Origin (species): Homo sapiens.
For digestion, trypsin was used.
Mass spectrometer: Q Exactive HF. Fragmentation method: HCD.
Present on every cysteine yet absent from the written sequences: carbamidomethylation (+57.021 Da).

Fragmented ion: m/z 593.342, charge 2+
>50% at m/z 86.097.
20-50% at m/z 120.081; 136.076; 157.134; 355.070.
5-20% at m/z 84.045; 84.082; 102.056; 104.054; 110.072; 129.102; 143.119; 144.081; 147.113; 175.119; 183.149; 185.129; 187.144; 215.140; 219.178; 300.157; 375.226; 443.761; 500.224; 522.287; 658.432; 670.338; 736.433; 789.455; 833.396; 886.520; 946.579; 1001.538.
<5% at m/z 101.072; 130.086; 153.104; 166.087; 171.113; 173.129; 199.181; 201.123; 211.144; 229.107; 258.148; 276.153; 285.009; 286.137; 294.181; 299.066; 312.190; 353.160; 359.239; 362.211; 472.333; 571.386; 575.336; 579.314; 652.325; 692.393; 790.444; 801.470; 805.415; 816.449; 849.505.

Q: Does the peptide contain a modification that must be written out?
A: No, none.

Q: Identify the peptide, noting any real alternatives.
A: ALDPMSVLLAR [very high, 99%]

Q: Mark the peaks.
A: 86.097 = imm L/I | 104.054 = imm M | 157.134 = a2 | 175.119 = y1 | 185.129 = b2 | 300.157 = b3 | 359.239 = y3 | 443.761 = y8²⁺ | 472.333 = y4 | 571.386 = y5 | 658.432 = y6 | 789.455 = y7 | 886.520 = y8 | 1001.538 = y9

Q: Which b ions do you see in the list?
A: b2 and b3.

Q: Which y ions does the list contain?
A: y1, y3, y4, y5, y6, y7, y8 and y9.

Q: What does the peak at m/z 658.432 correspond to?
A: m/z: 658.432 | Ion: y6 | Description: the last 6 residues (SVLLAR), charge 1+

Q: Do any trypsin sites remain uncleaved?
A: Zero.